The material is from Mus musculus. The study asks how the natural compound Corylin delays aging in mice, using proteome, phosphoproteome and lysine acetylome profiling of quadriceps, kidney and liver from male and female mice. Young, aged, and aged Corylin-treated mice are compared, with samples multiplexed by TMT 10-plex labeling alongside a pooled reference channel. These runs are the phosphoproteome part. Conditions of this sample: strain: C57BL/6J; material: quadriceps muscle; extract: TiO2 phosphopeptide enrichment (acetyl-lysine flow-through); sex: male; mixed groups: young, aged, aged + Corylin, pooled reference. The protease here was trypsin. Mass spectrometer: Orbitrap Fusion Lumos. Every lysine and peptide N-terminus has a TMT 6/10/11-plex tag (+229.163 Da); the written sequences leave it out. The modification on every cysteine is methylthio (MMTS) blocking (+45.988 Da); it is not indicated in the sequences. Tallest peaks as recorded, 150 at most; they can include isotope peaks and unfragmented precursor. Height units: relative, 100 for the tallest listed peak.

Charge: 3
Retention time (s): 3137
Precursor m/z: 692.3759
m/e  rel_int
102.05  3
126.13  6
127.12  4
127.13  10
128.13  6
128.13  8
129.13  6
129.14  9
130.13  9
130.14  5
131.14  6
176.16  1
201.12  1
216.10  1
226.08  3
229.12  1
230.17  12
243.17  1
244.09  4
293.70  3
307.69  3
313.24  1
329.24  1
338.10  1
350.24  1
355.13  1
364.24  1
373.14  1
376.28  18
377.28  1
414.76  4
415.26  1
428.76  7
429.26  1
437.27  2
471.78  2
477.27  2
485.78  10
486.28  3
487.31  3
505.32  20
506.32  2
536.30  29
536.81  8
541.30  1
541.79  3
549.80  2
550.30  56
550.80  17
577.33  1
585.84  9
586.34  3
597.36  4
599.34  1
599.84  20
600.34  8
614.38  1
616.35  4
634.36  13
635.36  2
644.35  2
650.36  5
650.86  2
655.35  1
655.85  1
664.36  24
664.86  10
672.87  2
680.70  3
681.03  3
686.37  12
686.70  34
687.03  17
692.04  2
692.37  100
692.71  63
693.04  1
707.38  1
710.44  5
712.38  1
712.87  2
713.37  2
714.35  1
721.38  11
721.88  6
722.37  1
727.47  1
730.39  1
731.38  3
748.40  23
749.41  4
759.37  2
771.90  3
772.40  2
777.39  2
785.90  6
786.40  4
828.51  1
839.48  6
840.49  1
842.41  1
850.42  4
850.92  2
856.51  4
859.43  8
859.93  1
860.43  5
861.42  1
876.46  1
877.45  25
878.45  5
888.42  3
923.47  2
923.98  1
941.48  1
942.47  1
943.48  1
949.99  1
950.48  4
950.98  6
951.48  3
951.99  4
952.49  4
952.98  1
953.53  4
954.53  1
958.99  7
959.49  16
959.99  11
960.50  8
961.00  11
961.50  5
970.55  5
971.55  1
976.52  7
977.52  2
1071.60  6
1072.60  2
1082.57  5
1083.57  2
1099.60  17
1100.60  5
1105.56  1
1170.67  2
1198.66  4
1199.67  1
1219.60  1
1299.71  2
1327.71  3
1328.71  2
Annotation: 376.28: y1 | 505.32: y2 | 634.36: y3 | 748.40: y4 | 877.45: y5 | 976.52: y6 | 1105.56: y7 | 1219.60: y8 | 329.24: b1 | 243.17: b2^2 | 614.38: b3 | 307.69: b3^2 | 727.47: b4 | 364.24: b4^2 | 856.51: b5 | 428.76: b5^2 | 970.55: b6 | 485.78: b6^2 | 1099.60: b7 | 550.30: b7^2 | 1198.66: b8 | 599.84: b8^2 | 1327.71: b9 | 664.36: b9^2 | 721.38: b10^2 | 785.90: b11^2 | 850.42: b12^2 | 487.31: y2-H2O | 616.35: y3-H2O | 730.39: y4-H2O | 859.43: y5-H2O | 860.43: y5-NH3 | 959.49: y6-NH3 | 597.36: b3-NH3 | 710.44: b4-NH3 | 839.48: b5-NH3 | 953.53: b6-NH3 | 477.27: b6-NH3^2 | 1082.57: b7-NH3 | 541.30: b7-H2O^2 | 541.79: b7-NH3^2 | 655.35: b9-H2O^2 | 655.85: b9-NH3^2 | 712.38: b10-H2O^2 | 712.87: b10-NH3^2 | 777.39: b11-NH3^2 | 828.51: a5 | 1071.60: a7 | 1170.67: a8 | 1299.71: a9 | 686.37: p-H2O^3 | 686.70: p-NH3^3 | 692.37: p^3 | 201.12: int. EV-CO | 216.10: int. EN-CO | 226.08: int. EN-H2O | 229.12: int. EV | 244.09: int. EN | 355.13: int. ENE-H2O | 373.14: int. ENE | 102.05: imm E | 230.17: cleaved tag | 126.13: tag reporter | 127.12: tag reporter | 127.13: tag reporter | 128.13: tag reporter | 128.13: tag reporter | 129.13: tag reporter | 129.14: tag reporter | 130.13: tag reporter | 130.14: tag reporter | 131.14: tag reporter | 377.28: y1+i | 429.26: b5^2+i | 506.32: y2+i | 550.80: b7^2+i | 600.34: b8^2+i | 635.36: y3+i | 664.86: b9^2+i | 687.03: p-NH3^3+i | 692.71: p^3+i | 693.04: p^3+2i | 713.37: b10-NH3^2+i | 721.88: b10^2+i | 722.37: b10^2+2i | 749.41: y4+i | 786.40: b11^2+i | 840.49: b5-NH3+i | 850.92: b12^2+i | 861.42: y5-NH3+i | 878.45: y5+i | 954.53: b6-NH3+i | 960.50: y6-NH3+i | 961.50: y6-NH3+2i | 971.55: b6+i | 977.52: y6+i | 1072.60: a7+i | 1083.57: b7-NH3+i | 1100.60: b7+i | 1199.67: b8+i | 1328.71: b9+i
Putative peptide: VRELENEVENEQ[Deamidated]K
P(correct): 99%
Elemental formula: C82[13C]8H149N21[15N]2O32
Theoretical neutral mass: 2074.0948 Da
Error: +5.3 ppm
Intensity explained: 82%
Backbone bonds with an ion: 12 of 12
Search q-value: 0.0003
From protein: Myosin-4 (Myh4, Q5SX39)
Residues whose order the peaks leave open: none